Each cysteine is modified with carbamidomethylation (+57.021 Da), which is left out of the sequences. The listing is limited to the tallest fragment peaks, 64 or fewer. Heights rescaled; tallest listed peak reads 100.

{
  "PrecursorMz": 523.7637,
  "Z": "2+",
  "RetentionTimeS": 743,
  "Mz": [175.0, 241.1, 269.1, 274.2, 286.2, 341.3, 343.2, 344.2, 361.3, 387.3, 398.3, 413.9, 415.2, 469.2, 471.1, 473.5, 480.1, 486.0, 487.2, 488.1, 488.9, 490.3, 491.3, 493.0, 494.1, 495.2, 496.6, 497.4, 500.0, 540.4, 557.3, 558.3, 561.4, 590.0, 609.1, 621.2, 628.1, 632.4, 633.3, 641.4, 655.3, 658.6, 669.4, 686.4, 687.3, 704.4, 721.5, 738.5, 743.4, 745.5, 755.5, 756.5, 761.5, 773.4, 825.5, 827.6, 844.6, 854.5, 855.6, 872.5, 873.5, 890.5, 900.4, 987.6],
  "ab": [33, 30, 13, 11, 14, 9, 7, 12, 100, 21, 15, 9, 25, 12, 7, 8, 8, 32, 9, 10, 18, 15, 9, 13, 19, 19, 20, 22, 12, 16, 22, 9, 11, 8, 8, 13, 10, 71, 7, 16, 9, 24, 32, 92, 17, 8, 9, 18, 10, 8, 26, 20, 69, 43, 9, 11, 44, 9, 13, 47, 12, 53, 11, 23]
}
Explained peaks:
- 175.0: y1 +R
- 274.2: y2 +V
- 361.3: y3 +S
- 490.3: y4 +E
- 561.4: y5 +A
- 632.4: y6 +A
- 761.5: y7 +E
- 890.5: y8 +E
- 286.2: b2 +RE
- 415.2: b3 +E
- 557.3: b5 +AA
- 686.4: b6 +E
- 773.4: b7 +S
- 872.5: b8 +V
- 343.2: y3-H2O
- 344.2: y3-NH3
- 473.5: y4-NH3
- 743.4: y7-H2O
- 269.1: b2-NH3
- 398.3: b3-NH3
- 469.2: b4-NH3
- 854.5: b8-H2O
- 745.5: a7
- 387.3: a3 or b7(2+)
- 558.3: b5 13C
- 633.3: y6 13C
- 687.3: b6 13C
- 873.5: b8 13C
Hits: {"REEAAESVR": "99%"}
Elemental formula: C41H71N15O17
Calculated monoisotopic mass: 1045.5152 Da
Mass error: -2.3 ppm
Share of listed intensity explained: 57%
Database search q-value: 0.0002
Residues whose order the peaks leave open: none

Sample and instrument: Protein digestion was performed with trypsin. Fragments were measured at unit resolution, so match them within 0.5 m/z.